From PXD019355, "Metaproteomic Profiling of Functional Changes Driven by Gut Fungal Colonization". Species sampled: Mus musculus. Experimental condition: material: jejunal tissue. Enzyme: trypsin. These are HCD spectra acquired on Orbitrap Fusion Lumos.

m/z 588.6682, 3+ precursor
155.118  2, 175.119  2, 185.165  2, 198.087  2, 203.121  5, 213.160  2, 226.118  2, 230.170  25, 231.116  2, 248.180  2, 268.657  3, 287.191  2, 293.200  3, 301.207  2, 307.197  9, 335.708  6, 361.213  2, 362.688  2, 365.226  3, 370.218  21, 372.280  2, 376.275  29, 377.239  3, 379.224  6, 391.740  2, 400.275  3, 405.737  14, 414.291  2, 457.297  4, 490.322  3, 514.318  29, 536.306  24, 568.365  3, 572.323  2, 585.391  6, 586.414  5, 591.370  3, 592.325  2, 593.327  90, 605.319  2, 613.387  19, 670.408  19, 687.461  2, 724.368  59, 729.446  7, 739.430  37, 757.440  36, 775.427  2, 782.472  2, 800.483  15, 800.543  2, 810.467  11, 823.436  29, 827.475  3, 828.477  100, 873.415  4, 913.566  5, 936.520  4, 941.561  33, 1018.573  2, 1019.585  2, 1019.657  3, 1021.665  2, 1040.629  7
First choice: [TMT6plex]-GLGGVGSAIVMGC[Carbamidomethyl]K[TMT6plex], 0.99
Calculated monoisotopic mass: 1762.9839 Da; Precursor mass error: -0.7 ppm; Matched intensity: 83%; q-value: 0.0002; Protein's organism: Mus musculus; Measured neutral mass: 1762.983 Da
Peak assignments: 185.165 = internal IV-28; 203.121 = internal VM-28; 213.160 = internal IV; 230.170 = tag ion; 231.116 = internal VM; 268.657 = y2^2+; 287.191 = b1; 362.688 = y4^2+; 372.280 = a2; 376.275 = y1; 400.275 = b2; 457.297 = b3; 514.318 = b4; 536.306 = y2; 585.391 = a5; 593.327 = y3; 613.387 = b5; 670.408 = b6; 724.368 = y4; 729.446 = a7; 739.430 = b7-18; 757.440 = b7; 800.483 = a8; 810.467 = b8-18; 823.436 = y5; 828.477 = b8; 913.566 = a9; 936.520 = y6; 941.561 = b9; 1040.629 = b10